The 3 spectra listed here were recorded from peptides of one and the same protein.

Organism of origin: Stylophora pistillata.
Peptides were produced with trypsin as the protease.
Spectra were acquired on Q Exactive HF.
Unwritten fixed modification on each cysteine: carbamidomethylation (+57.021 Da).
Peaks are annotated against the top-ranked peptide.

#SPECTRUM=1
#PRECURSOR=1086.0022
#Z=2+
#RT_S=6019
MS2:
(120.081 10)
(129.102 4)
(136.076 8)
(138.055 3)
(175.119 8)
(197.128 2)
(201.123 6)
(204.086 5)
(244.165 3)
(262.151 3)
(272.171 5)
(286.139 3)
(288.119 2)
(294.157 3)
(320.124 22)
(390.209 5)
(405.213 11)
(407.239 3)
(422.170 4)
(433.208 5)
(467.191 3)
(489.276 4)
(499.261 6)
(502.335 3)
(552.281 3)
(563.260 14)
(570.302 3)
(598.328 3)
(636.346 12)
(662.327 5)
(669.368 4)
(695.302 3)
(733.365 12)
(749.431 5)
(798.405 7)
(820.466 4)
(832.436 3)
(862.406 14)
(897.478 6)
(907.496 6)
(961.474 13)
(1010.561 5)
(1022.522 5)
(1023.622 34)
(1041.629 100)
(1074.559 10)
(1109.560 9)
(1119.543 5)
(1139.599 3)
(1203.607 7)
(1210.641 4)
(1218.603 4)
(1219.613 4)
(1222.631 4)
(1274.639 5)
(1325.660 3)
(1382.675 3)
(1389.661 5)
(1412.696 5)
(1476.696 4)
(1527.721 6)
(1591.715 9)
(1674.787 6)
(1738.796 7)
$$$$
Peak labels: y1+ (175.119), y2+ (272.171), y5+ (563.260), y6+ (662.327), y7+ (733.365), y8+ (862.406), y9+ (961.474), y10+ (1074.559), y11+ (1203.607), y12+ (1274.639), y13+ (1389.661), y14+ (1476.696), y15+ (1591.715), y16+ (1738.796), b3+ (320.124), b4+ (433.208), b6+ (695.302), y5-CH4SO+ (499.261), y6-CH4SO+ (598.328), y7-CH4SO+ (669.368), y8-CH4SO+ (798.405), y9-CH4SO+ (897.478), y10-CH4SO+ (1010.561), y11-CH4SO+ (1139.599), y12-CH4SO+ (1210.641), y13-CH4SO+ (1325.660), y14-CH4SO+ (1412.696), y15-CH4SO+ (1527.721), y16-CH4SO+ (1674.787), a4+ (405.213), int GDI (286.139), immonium F (120.081)
Best match: FGDIFDSDAELVEAVGSM(+15.99)PR 99%

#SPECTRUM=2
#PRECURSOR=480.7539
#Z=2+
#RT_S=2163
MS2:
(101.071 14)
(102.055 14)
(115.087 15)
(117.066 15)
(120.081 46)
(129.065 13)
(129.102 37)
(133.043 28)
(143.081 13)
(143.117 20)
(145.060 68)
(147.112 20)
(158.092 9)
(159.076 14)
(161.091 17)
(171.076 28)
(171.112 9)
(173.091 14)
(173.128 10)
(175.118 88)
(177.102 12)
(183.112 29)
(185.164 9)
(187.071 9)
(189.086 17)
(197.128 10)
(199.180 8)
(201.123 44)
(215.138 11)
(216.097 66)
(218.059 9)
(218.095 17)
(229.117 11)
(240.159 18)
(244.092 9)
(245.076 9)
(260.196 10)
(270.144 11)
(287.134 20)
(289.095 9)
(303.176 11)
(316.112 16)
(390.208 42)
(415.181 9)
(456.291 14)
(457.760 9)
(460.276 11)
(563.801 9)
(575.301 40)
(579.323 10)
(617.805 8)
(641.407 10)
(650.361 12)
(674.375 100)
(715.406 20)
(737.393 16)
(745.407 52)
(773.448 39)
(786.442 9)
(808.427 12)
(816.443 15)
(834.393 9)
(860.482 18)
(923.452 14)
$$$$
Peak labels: y1+ (147.112), y2+ (260.196), y4+ (460.276), y5+ (575.301), y6+ (674.375), y7+ (745.407), y8+ (816.443), b2+ (145.060), b3+ (216.097), b4+ (287.134), y1-H2O+ (129.102), a2+ (117.066), int DEA (316.112), int AVDE (415.181), immonium E (102.055)
Best match: SGAAVDEALK 99%

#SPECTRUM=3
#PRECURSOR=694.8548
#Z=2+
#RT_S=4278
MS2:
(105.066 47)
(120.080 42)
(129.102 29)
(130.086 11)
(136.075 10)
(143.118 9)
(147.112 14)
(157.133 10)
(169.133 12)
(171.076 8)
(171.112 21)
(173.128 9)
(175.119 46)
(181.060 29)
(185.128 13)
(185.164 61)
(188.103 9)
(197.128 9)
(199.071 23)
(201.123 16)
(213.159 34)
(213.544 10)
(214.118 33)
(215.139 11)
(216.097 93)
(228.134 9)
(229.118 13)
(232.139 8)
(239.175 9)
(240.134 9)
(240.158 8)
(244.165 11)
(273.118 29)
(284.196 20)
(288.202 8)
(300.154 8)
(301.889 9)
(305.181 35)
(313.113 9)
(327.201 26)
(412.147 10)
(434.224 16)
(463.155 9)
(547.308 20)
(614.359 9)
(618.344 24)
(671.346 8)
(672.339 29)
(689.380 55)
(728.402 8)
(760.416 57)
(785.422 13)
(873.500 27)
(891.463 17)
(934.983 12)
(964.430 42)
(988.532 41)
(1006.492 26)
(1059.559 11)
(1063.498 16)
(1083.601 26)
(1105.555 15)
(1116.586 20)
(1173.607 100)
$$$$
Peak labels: y1+ (147.112), y3+ (305.181), y4+ (434.224), y5+ (547.308), y6+ (618.344), y7+ (689.380), y8+ (760.416), y9+ (873.500), y10+ (988.532), y11+ (1059.559), y12+ (1116.586), y13+ (1173.607), b2+ (216.097), b3+ (273.118), y1-H2O+ (129.102), y1-NH3+ (130.086), y2-NH3+ (201.123), b2-NH3+ (199.071), b4-NH3+ (313.113), a2+ (188.103), int LA-CO (157.133), int LA (185.128), int AAA (214.118), int DL (229.118), int ADL (300.154), int LAAA (327.201)
Best match: SQGGADLAAALESAK 99%

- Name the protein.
  Collagen alpha-4(VI) chain (Col6a4, A0A2B4S7W0).